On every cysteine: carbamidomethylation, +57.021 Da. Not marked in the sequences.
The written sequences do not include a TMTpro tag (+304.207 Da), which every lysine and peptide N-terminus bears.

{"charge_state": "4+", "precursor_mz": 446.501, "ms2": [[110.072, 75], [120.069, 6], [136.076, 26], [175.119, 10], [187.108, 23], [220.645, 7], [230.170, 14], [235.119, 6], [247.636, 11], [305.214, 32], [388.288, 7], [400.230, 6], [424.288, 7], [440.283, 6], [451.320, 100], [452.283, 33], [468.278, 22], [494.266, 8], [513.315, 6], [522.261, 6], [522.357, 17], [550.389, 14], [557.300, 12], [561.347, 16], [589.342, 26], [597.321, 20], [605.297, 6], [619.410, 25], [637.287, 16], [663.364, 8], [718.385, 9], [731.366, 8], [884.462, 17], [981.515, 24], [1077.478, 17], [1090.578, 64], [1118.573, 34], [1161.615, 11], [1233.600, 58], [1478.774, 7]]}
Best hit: YEMRPHDVK
Probability: 99%
Alternatives: none
Formula: C67[13C]14H129N17[15N]4O21S
Share of listed intensity explained: 61%
Backbone bonds with an ion: 7 of 8
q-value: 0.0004
Protein: D-beta-hydroxybutyrate dehydrogenase, mitochondrial (BDH1, A0A9F5JFF0)
Protein's organism: Python bivittatus
Residues whose order the peaks leave open: M3-R4
Peak assignments: 110.072 immonium H, 136.076 immonium Y, 235.119 int PH, 305.214 intact tag, 440.283 a1, 451.320 y1, 468.278 b1, 522.261 int MRPH, 550.389 y2, 597.321 b2, 884.462 b4, 981.515 b5, 1090.578 a6, 1118.573 b6, 1233.600 b7

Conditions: Organism: Python bivittatus. Proteins were subjected to digestion with trypsin. The instrument in this experiment was Q Exactive HF-X. Fragment m/z values are singly charged equivalents where a charge could be assigned, and as recorded otherwise.